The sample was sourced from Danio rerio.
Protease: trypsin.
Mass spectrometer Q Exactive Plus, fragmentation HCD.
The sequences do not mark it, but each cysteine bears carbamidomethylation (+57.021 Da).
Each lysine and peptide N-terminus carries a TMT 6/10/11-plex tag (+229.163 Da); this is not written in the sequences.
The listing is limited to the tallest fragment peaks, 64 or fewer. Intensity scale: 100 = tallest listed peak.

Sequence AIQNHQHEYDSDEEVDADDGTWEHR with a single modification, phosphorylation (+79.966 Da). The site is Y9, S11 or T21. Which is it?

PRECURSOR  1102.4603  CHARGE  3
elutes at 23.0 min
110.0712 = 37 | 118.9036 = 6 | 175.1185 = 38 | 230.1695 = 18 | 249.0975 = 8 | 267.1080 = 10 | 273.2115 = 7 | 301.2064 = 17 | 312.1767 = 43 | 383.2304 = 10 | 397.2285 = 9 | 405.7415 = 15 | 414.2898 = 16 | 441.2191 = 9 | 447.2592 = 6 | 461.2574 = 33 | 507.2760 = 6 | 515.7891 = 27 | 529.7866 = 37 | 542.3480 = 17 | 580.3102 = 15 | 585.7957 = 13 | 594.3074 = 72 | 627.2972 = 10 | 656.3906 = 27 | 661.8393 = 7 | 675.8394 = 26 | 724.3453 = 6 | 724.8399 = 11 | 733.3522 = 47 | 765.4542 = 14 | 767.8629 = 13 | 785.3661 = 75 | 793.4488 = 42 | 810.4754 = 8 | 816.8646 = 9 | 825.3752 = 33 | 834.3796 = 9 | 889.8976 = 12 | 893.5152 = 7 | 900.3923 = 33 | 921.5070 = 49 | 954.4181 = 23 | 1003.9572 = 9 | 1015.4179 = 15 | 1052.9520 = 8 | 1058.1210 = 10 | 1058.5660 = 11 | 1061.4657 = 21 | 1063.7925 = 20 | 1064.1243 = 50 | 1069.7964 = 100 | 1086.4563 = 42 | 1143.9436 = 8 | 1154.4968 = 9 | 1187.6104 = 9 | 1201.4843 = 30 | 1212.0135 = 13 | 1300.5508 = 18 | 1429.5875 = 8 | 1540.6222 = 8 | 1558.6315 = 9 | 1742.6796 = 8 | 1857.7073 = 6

With the modification on S11 there is a fit to b9^2 at 675.8394 and b10^2 at 733.3522; with it on Y9 there is not. The signal assigned to y6 at 785.3661, y7 at 900.3923 and y9 at 1086.4563 is compatible with S11 and not with T21. The location is S11: AIQNHQHEYDS[+79.9663]DEEVDADDGTWEHR.

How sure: almost certain
Fragment matches:
- parent-98^3, 1069.80
- y6, 785.37
- b8^2, 594.31
- b6, 921.51
- b10^2, 733.35
- y2, 312.18
- b5, 793.45
- y9, 1086.46
- y1, 175.12
- b7^2, 529.79
- H immonium, 110.07
- b6^2, 461.26
- b12-98^2, 825.38
- y7, 900.39
- y10, 1201.48
- b4, 656.39
- b9^2, 675.84
- b14-98^2, 954.42
- b16-98^2, 1061.47
- cleaved tag, 230.17
- y11, 1300.55
- b1, 301.21
- b3, 542.35
- b2, 414.29
- y8, 1015.42
- a5, 765.45
- b8-17^2, 585.80
- b19-98^2, 1212.01
- b11-98^2, 767.86
- b13-98^2, 889.90
- b7, 1058.57
- b10-17^2, 724.84
- int. HE, 267.11
- y4, 627.30
- b18-98^2, 1154.50
- b5^2, 397.23
- b15-98^2, 1003.96
- b8, 1187.61
- y13, 1558.63
- y3, 441.22
- int. HE-18, 249.10
- y19-98^2, 1143.94
- y15-98, 1742.68
- y12, 1429.59
- y13-18, 1540.62
- a6, 893.52
- a1, 273.21
- b10-18^2, 724.35
- y16-98, 1857.71